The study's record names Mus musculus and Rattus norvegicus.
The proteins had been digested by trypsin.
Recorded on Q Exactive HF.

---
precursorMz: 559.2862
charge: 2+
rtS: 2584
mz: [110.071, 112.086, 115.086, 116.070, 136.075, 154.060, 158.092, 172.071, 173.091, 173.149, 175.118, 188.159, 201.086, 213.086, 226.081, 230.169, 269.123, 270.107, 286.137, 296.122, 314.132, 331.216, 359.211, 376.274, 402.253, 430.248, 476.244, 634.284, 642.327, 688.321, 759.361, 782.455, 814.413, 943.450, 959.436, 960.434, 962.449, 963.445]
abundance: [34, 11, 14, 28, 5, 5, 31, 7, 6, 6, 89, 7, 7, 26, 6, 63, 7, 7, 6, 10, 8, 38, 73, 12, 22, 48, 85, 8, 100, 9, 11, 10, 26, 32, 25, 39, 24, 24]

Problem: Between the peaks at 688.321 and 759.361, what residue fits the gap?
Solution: With a residue mass of 71.037, alanine (A) matches the gap of 71.040.

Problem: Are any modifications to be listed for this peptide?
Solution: Yes. On the peptide: a TMT 6/10/11-plex tag on the N-terminus.

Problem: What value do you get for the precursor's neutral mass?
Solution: Applying (m/z − 1.00728) × 2 yields 1116.558 Da.

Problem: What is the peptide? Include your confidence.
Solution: [+229.1629]-EAPDTAER
Match confidence: 0.95

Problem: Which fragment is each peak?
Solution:
175.118  y1+
476.244  y4+
688.321  y6+
759.361  y7+
359.211  b1+
430.248  b2+
642.327  b4+
814.413  b6+
943.450  b7+
158.092  y1-NH3+
331.216  a1+
402.253  a2+
173.091  TA internal
201.086  AE internal
213.086  PD internal
296.122  PDT-H2O internal
314.132  PDT internal
112.086  immonium R-NH3
230.169  intact tag

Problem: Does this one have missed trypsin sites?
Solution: Zero missed sites.

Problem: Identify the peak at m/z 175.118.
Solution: The ion y1+ gives the peak at m/z 175.118; it corresponds to the last residue (R), charge 1+.

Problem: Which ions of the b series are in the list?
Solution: b1, b2, b4, b6 and b7.